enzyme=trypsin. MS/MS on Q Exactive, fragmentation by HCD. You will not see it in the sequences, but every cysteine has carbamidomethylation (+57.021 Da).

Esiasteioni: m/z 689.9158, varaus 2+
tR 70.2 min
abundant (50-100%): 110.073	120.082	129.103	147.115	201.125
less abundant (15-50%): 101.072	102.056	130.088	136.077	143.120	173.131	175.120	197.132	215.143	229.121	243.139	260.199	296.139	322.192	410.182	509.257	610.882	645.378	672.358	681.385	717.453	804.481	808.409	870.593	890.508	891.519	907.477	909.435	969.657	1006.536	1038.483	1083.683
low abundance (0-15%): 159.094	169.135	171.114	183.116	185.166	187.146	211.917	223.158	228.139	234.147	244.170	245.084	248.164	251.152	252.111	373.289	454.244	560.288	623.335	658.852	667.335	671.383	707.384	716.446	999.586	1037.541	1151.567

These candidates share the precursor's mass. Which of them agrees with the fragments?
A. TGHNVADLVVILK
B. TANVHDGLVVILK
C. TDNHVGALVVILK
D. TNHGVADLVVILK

A, sequence TGHNVADLVVILK. b and y ions matched to peaks: 11 for A, 6 for B, 6 for C and 8 for D.

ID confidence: almost certain, 99%
Peak assignments:
110.073,imm(H)
129.103,y1-H2O
130.088,y1-NH3
147.115,y1
260.199,y2
296.139,b3
373.289,y3
410.182,b4
454.244,b9^2+
509.257,b5
610.882,y11^2+
681.385,precursor-NH3^2+
808.409,b8
870.593,y8
907.477,b9
969.657,y9
1006.536,b10
1083.683,y10